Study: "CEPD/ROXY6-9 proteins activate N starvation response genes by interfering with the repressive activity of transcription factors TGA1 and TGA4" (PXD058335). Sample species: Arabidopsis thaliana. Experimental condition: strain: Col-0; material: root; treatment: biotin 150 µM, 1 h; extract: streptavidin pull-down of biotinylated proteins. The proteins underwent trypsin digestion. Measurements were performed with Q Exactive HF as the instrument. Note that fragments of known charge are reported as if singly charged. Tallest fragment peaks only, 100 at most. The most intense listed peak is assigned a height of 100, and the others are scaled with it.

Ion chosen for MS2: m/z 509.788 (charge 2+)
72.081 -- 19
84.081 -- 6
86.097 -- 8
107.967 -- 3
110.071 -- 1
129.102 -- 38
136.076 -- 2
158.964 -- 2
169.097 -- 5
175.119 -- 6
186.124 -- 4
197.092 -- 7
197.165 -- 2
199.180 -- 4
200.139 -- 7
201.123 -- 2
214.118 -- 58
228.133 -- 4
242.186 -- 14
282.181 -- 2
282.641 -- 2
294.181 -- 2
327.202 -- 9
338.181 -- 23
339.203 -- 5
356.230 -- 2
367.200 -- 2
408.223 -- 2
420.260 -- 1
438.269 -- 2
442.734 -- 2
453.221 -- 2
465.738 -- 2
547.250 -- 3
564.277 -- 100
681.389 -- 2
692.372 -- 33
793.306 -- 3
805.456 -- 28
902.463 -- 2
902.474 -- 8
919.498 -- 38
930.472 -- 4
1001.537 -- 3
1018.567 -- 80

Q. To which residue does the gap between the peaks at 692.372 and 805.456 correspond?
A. Gap 113.084: leucine or isoleucine (L/I), residue mass 113.084.

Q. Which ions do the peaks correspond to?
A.
y1+ +R 175.119
y2+ +Y 338.181
y4+ +PE 564.277
y4++ 282.641
y5+ +K 692.372
y6+ +L 805.456
y7+ +N 919.498
b2+ +VN 214.118
b3+ +L 327.202
b6+ +KPE 681.389
y4-NH3+ 547.250
y7-NH3+ 902.474
b2-NH3+ 197.092
b4-NH3+ 438.269
a2+ 186.124
prec+ 1018.567
internal NL-CO 200.139
internal NL 228.133
internal LK 242.186
internal NLK 356.230
immonium V 72.081
immonium K-NH3 84.081
immonium L/I 86.097
immonium Y 136.076

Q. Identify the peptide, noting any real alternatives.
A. VNLKPEYR 99%

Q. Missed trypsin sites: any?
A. Missed sites: 0.

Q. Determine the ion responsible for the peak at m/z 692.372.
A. m/z 692.372, ion y5+, the last 5 residues (KPEYR), charge 1+.